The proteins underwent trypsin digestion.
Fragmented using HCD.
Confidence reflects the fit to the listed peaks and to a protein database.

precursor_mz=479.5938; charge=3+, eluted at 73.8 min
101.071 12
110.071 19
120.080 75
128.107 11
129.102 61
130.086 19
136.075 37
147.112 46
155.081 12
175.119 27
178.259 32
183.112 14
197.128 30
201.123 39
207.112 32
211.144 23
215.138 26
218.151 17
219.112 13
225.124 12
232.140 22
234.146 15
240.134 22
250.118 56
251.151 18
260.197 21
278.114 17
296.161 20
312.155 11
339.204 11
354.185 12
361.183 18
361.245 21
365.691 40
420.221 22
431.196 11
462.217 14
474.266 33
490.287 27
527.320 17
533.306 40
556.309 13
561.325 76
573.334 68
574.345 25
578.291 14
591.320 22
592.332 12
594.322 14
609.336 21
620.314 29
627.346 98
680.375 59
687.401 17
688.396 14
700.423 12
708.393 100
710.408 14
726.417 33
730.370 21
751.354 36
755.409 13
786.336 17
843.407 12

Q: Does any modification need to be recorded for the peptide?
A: No.

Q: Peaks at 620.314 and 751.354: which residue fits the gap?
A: The difference is 131.040, which corresponds to methionine (M), residue mass 131.040.

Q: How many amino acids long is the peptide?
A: Residues: 13.

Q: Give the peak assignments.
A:
immonium Q 101.071
immonium H 110.071
y1 175.119
y2 232.140
b2 251.151
y3 361.183
y4 474.266
y5-NH3 556.309
y5 573.334
b6 620.314
b7 751.354

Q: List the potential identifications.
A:
1) LHPGSQMIVLEGR, very high, 99%